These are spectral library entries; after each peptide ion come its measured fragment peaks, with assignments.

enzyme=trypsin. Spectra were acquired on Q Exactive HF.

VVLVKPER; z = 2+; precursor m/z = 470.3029
70.07 [17] <Imm-P>;
72.08 [34] <Imm-V>;
72.34 [1];
73.03 [5];
74.06 [3];
74.39 [1];
75.04 [65];
75.48 [1];
76.35 [1];
84.04 [7] <Imm-E-H2O>;
84.08 [19] <Imm-K-NH3>;
85.03 [5];
86.10 [42] <Imm-L/I>;
87.06 [4];
91.06 [1];
94.28 [1];
101.07 [3];
102.06 [3] <Imm-E>;
104.05 [2];
110.07 [19];
112.09 [2] <Imm-R-NH3>;
115.02 [1];
115.09 [2];
120.08 [100];
126.06 [17];
127.09 [1];
129.10 [26];
130.09 [5];
131.08 [1];
136.08 [15];
138.05 [4];
141.10 [1];
145.10 [2];
147.08 [2];
147.11 [8];
155.08 [2];
157.13 [2];
158.09 [2] <y1-NH3>;
159.07 [1];
160.04 [5];
165.10 [2];
171.15 [17] <a2>;
173.09 [2];
175.09 [2];
175.12 [17] <y1>;
185.16 [7];
187.14 [2];
195.09 [4];
197.13 [2];
199.14 [12] <b2>;
202.14 [1];
204.09 [2];
212.03 [2];
212.05 [2];
213.16 [2];
215.14 [6];
217.10 [13];
226.12 [2];
227.10 [1];
231.11 [1];
244.13 [15];
244.17 [1];
245.09 [9];
249.12 [2];
250.12 [2];
262.12 [8];
265.16 [2] <y4 2+>;
272.17 [1];
272.72 [1];
303.14 [3];
312.23 [2] <b3>;
322.14 [1];
371.23 [7] <y6 2+>;
383.21 [2];
400.23 [5];
401.21 [8] <y3>;
420.77 [7] <y7 2+>;
434.21 [2];
442.71 [1];
492.24 [2];
529.31 [8] <y4>;
546.29 [1];
555.29 [3];
563.29 [7];
588.32 [5];
589.33 [11];
611.32 [1];
611.42 [5];
628.37 [6] <y5>;
643.28 [2];
660.30 [2];
672.36 [2];
677.33 [12];
679.32 [2];
741.46 [10] <y6>;
742.46 [2];
757.33 [2];
774.36 [3];
791.39 [10];
792.40 [36]
Confidence: 0.98

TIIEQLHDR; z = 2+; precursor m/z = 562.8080
84.04 [6] <Imm-E-H2O>;
84.08 [34];
86.10 [100] <Imm-L/I>;
87.06 [5];
94.28 [3];
101.07 [10] <Imm-Q>;
102.06 [9] <Imm-E>;
110.07 [23] <Imm-H>;
112.09 [3] <Imm-R-NH3>;
115.02 [5];
120.08 [34];
129.07 [3];
129.10 [50];
130.06 [3];
130.09 [17];
132.08 [3];
133.04 [4];
136.08 [54];
141.07 [3];
143.12 [5];
147.11 [25];
157.13 [16];
158.09 [3] <y1-NH3>;
159.08 [3];
159.09 [8];
159.11 [86];
160.04 [3];
167.09 [3];
169.13 [4];
173.09 [6];
173.13 [6];
175.12 [29] <y1>;
185.13 [4];
185.16 [4];
187.07 [5];
187.09 [4];
187.11 [24];
187.14 [62] <a2>;
191.08 [18];
195.09 [15];
197.13 [7] <b2-H2O>;
199.18 [6];
201.09 [4];
201.12 [12];
204.13 [3];
205.10 [3];
210.02 [17];
211.06 [13];
215.14 [32] <b2>;
218.15 [4];
226.12 [3];
235.15 [9];
240.14 [5];
243.13 [5];
244.16 [24];
252.04 [4];
274.45 [3];
299.70 [3];
303.05 [4];
322.15 [7];
361.24 [4];
390.19 [3] <y6-H2O 2+>;
427.20 [4] <y3>;
446.26 [3];
455.74 [6] <y7 2+>;
498.27 [4];
514.27 [10];
540.28 [5] <y4>;
553.80 [3] <p-H2O 2+>;
628.31 [5];
668.35 [5] <y5>;
703.37 [3];
747.35 [3];
775.37 [20];
797.38 [15] <y6>;
808.42 [10];
910.48 [19] <y7>;
911.48 [5];
926.42 [3];
930.50 [3];
937.45 [13]
Confidence: 0.99